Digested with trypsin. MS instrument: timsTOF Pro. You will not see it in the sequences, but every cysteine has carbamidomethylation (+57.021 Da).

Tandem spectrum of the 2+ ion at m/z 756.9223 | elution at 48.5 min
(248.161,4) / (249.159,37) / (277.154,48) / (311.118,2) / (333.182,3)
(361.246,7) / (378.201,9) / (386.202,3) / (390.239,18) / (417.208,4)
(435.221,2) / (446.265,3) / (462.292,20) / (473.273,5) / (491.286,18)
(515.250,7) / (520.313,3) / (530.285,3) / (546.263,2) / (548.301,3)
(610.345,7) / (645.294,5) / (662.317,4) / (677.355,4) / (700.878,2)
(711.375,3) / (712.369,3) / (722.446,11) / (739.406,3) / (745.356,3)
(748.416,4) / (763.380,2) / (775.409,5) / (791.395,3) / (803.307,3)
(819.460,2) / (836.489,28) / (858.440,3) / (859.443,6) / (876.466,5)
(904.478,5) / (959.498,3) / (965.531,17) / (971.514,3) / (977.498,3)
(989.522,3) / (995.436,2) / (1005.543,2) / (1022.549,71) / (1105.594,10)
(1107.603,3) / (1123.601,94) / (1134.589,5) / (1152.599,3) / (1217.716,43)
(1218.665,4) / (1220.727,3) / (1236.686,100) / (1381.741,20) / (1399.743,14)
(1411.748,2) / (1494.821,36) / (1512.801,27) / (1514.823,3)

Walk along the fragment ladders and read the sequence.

The 2+ precursor ion, m/z 756.9223, has neutral mass 1511.830 Da.

With water plus a proton (19.018) as the starting point, the y ladder from the C-terminus reads:
y2 248.161: +229.143 = a mass that would fit K + T
y3 361.246: +113.085 = L/I
y4 462.292: +101.046 = T
y6 722.446: +260.154 = a mass that would fit F + L/I
y7 836.489: +114.043 = N
y8 965.531: +129.042 = E
y9 1022.549: +57.018 = G
y10 1123.601: +101.052 = T
y11 1236.686: +113.085 = L/I
y12 1399.743: +163.057 = Y
From the final y ion to the whole peptide (MH+): 113.09 = L/I

b ladder, read from the N-terminal end, beginning with a proton (1.007):
b2 277.154: +276.147 = a mass that would fit L/I + Y
b3 390.239: +113.085 = L/I
b4 491.286: +101.047 = T
b ion 677.355: +186.069 = a mass that would fit W, or A + D, or E + G
b ion 791.395: +114.040 = N
b ion 904.478: +113.083 = L/I
b ion 1152.599: +248.121 = a mass that would fit F + T
Gap from the last b ion to MH+ - H2O: 342.23 = a gap that this step does not resolve

The complement of y 462.292 lies 147.07 from b 904.478: F

Together the steps give LYLTGENLFTL<gap 229.143>, with each open stretch written as its mass. Each L may be isoleucine.

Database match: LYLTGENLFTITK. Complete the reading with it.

229.143 = TK (calculated 229.143)
Peptide mass: 1511.824 Da (calculated).

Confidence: 0.99
Peak annotations: y2 = 248.161, a2 = 249.159, b2 = 277.154, y3 = 361.246, int(YLT) = 378.201, b3 = 390.239, int(YLTG) = 435.221, y4 = 462.292, b4-H2O = 473.273, b4 = 491.286, b6 = 677.355, y6 = 722.446, b7 = 791.395, y7-NH3 = 819.460, y7 = 836.489, b8 = 904.478, y8 = 965.531, y9 = 1022.549, y10-H2O = 1105.594, y10 = 1123.601, b10-H2O = 1134.589, b10 = 1152.599, y11-H2O = 1218.665, y11 = 1236.686, y12-H2O = 1381.741, y12 = 1399.743